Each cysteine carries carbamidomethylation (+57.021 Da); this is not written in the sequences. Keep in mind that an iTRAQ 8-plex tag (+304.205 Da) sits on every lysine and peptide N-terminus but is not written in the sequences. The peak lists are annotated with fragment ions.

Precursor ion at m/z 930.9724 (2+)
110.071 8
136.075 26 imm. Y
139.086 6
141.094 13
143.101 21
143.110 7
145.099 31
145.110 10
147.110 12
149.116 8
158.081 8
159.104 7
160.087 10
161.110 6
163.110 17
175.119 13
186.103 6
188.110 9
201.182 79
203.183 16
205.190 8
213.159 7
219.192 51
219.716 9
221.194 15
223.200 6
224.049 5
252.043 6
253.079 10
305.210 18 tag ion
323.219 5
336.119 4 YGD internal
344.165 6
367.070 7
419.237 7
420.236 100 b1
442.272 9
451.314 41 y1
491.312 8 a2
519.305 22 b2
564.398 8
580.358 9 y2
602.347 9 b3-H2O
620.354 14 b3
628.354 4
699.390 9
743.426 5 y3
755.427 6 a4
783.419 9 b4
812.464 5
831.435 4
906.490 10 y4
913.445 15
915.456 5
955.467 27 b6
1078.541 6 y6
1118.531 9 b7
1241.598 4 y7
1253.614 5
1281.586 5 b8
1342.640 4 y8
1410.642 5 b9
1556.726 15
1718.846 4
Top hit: DVTYGDYYEK, 99%
Mods: only the fixed ones
Chemical formula: C71[13C]14H125N17[15N]2O27
Theoretical neutral mass: 1859.9403 Da
Intensity explained: 40%
Source protein: protein-glutamine gamma-glutamyltransferase (B6CGM1)
Protein positions: 623-632
Neutral mass: 1859.930 Da
Order not shown by the fragments: G5-D6

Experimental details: Species sampled: Penaeus vannamei. Conditions of this sample: material: hepatopancreas; treatment: white spot syndrome virus infection; time: 12 h post infection. Digestion protease: trypsin. Measurements were performed with Q Exactive HF as the instrument.